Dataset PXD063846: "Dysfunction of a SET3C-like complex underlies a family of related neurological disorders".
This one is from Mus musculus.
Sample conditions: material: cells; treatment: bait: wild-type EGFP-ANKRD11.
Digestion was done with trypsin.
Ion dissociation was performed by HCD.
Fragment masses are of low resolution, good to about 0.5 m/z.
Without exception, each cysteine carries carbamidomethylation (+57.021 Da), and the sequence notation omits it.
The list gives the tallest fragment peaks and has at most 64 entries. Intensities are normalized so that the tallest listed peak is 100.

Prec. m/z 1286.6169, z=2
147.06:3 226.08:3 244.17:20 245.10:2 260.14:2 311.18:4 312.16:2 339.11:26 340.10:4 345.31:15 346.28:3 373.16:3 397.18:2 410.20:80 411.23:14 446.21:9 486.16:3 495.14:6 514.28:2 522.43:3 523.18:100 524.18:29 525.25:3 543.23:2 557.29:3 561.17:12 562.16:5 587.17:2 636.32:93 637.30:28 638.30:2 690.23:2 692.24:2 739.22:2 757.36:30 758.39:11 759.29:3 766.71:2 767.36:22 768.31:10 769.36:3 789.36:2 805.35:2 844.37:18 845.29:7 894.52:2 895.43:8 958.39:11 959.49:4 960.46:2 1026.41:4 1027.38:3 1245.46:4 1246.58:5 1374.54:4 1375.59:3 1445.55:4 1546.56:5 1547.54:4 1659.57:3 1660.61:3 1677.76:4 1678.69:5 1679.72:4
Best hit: [-17.0265]-QQVALLMQMTAEESANSPVDTTPK (very strong)
Mods: cyclisation to pyroglutamate on the N-terminus | Theoretical neutral mass: 2571.2197 Da | Error: -0.2 ppm | Share of listed intensity explained: 88% | Bond coverage: 18 of 23 | Protein match: Ankyrin repeat domain-containing protein 11 (Ankrd11, E9Q4F7) | Neutral mass: 2571.219 Da
Peaks accounted for: 147.06 -> y1, 226.08 -> y2-H2O, 244.17 -> y2, 311.18 -> a3, 339.11 -> b3, 345.31 -> y3, 410.20 -> b4, 411.23 -> b4 13C, 446.21 -> y4, 523.18 -> b5, 524.18 -> b5 13C, 543.23 -> y5-H2O, 561.17 -> y5, 562.16 -> y5 13C, 636.32 -> b6, 637.30 -> b6 13C, 757.36 -> y7, 758.39 -> y7 13C, 767.36 -> b7, 768.31 -> b7 13C, 844.37 -> y8, 845.29 -> y8 13C, 895.43 -> b8, 958.39 -> y9, 959.49 -> y9 13C, 1026.41 -> b9, 1027.38 -> b9 13C, 1245.46 -> y12, 1374.54 -> y13, 1375.59 -> y13 13C, 1445.55 -> y14, 1546.56 -> y15, 1547.54 -> y15 13C, 1677.76 -> y16, 1678.69 -> y16 13C